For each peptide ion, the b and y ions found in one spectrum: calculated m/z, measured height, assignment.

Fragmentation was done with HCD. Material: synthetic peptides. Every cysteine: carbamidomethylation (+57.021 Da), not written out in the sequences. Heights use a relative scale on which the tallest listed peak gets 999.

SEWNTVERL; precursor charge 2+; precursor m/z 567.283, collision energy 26
132.1019 20 y1
217.0819 599 b2
288.2030 140 y2
403.1612 170 b3
417.2456 300 y3
459.2456 490 y7^2
501.7356 60 b8^2
516.3140 370 y4
517.2042 80 b4
523.7669 20 y8^2
617.3617 619 y5
618.2518 50 b5
731.4046 959 y6
917.4839 999 y7
1002.4639 20 b8

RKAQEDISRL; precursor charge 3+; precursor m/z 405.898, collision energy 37
178.6239 60 b3^2
242.6532 20 b4^2
285.2033 120 b2
288.2030 60 y2
307.1745 20 b5^2
356.2405 120 b3
364.6879 100 b6^2
375.2350 999 y3
484.2990 160 b4
488.3191 579 y4
603.3461 470 y5
613.3416 90 b5
728.3686 140 b6
732.3887 220 y6
860.4472 20 y7

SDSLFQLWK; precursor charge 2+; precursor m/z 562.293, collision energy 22
147.1128 290 y1
203.0663 599 b2
290.0983 330 b3
333.1921 330 y2
361.2052 20 y5^2
403.1823 130 b4
417.7473 20 y6^2
446.2762 170 y3
461.2633 160 y7^2
518.7767 20 y8^2
550.2507 70 b5
574.3348 280 y4
678.3093 50 b6
721.4032 999 y5
791.3934 100 b7
834.4872 230 y6
921.5193 729 y7
977.4727 80 b8
1036.5463 40 y8

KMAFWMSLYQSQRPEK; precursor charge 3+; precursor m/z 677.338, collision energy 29
147.1128 190 y1
260.1427 101 b2
331.1798 101 b3
372.7036 89 y6^2
373.2082 265 y3
436.7329 101 y7^2
441.7037 38 b7^2
478.2483 114 b4
518.2645 316 y8^2
529.3093 152 y4
574.8066 76 y9^2
618.3226 240 y10^2
657.3679 240 y5
664.3276 164 b5
683.8428 228 y11^2
744.3999 796 y6
776.8824 417 y12^2
795.3680 126 b6
829.4025 126 b13^2
850.4167 329 y13^2
872.4584 658 y7
877.9289 76 b14^2
882.4001 240 b7
885.9352 999 y14^2
942.4502 101 b15^2
951.4555 784 y15^2
995.4841 367 b8
1035.5217 518 y8
1148.6058 101 y9
1235.6378 265 y10
1366.6783 114 y11
1552.7577 51 y12

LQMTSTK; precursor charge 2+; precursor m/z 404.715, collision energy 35
147.1128 999 y1
242.1499 200 b2
248.1605 719 y2
335.1925 390 y3
436.2402 280 y4
567.2807 559 y5
695.3392 190 y6

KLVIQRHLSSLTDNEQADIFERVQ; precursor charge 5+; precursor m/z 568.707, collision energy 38
147.0764 440 y1
242.1863 60 b2
246.1448 60 y2
339.6821 40 y5^2
341.2547 60 b3
402.2459 200 y3
438.2823 70 b7^2
494.8244 80 b8^2
497.9596 40 b13^3
531.2885 589 y4
535.9739 40 b14^3
538.3404 80 b9^2
581.8564 220 b10^2
638.3984 220 b11^2
678.3569 999 y5
688.9222 90 b12^2
746.4357 340 b13^2
791.4410 260 y6
803.4572 240 b14^2
867.9785 100 b15^2
906.4680 220 y7
977.5051 150 y8
988.6414 60 b8

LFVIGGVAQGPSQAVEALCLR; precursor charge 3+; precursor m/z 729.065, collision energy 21
175.1190 110 y1
261.1598 330 b2
360.2282 300 b3
430.7366 250 y7^2
448.2337 370 y3
473.3122 180 b4
561.3177 430 y4
587.3552 250 b6
622.3268 150 y11^2
632.3549 390 y5
650.8375 430 y12^2
686.4236 370 b7
750.3854 350 y14^2
757.4607 160 b8
761.3975 999 y6
856.9410 350 y17^2
860.4658 360 y7
885.5193 260 b9
913.4831 280 y18^2
931.5030 280 y8
963.0173 290 y19^2
1325.7212 120 b14

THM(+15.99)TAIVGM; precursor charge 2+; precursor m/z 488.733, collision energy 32
150.0583 809 y1
207.0798 999 y2
239.1139 170 b2
279.6207 50 b5^2
306.1482 120 y3
336.1627 20 b6^2
386.1493 170 b3
487.1969 150 b4
558.2341 759 b5
671.3181 859 b6
770.3865 150 b7
827.4080 60 b8

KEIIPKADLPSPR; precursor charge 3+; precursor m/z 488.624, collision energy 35
175.1190 60 y1
228.6319 120 y4^2
258.1448 80 b2
272.1717 60 y2
285.1739 10 y5^2
359.2037 80 y3
371.2289 100 b3
390.7525 30 b7^2
442.2534 80 y8^2
448.2660 70 b8^2
456.2565 999 y4
484.3130 200 b4
490.7798 460 y9^2
504.8080 10 b9^2
547.3218 60 y10^2
569.3406 420 y5
581.3657 40 b5
603.8639 20 y11^2
668.3852 50 y12^2
684.3675 240 y6
755.4046 290 y7
883.4996 50 y8
895.5247 20 b8
980.5524 230 y9

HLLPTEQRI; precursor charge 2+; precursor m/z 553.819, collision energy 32
132.1019 30 y1
251.1503 679 b2
364.2343 180 b3
372.2060 60 y6^2
416.2616 70 y3
743.4046 999 y6
856.4887 749 y7
969.5728 280 y8

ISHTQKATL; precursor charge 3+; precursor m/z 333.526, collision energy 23
132.1019 70 y1
233.1496 80 y2
338.1823 20 b3
399.7271 70 y7^2
432.2816 40 y4
434.2378 559 b8^2
443.2431 999 y8^2
560.3402 30 y5
661.3879 170 y6

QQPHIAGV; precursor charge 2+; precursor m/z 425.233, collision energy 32
118.0863 726 y1
175.1077 999 y2
246.1217 76 b4^2
246.1448 242 y3
257.1244 242 b2
297.1739 30 y6^2
302.6637 76 b5^2
338.1823 30 b6^2
354.1772 30 b3
359.2289 76 y4
366.6930 91 b7^2
491.2361 484 b4
496.2878 257 y5
593.3406 772 y6
604.3202 61 b5
675.3573 45 b6
732.3787 30 b7